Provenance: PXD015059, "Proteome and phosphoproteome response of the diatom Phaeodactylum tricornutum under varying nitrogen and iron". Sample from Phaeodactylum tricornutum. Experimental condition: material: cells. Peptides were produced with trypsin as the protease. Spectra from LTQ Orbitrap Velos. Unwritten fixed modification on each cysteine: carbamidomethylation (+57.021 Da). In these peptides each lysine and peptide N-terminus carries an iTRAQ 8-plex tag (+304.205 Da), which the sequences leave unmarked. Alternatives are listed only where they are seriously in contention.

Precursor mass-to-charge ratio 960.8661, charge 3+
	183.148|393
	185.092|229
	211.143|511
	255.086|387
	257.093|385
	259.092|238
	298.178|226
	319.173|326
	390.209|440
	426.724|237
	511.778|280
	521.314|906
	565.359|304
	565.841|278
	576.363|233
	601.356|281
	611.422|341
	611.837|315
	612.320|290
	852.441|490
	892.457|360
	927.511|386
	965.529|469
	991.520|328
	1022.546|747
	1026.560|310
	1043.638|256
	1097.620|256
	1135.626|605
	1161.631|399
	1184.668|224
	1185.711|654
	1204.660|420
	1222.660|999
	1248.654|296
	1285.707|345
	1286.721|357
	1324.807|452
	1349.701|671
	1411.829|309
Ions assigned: 611.422 y5 | 1043.638 y9 | 1324.807 y12 +PAL | 1411.829 y13 +S | 1026.560 b7
Rank 1: M[+15.9949]AGVTFVQSVESPALAM[+31.9898]VVPLLLR
P(correct): 40%
Measured neutral mass: 2879.576 Da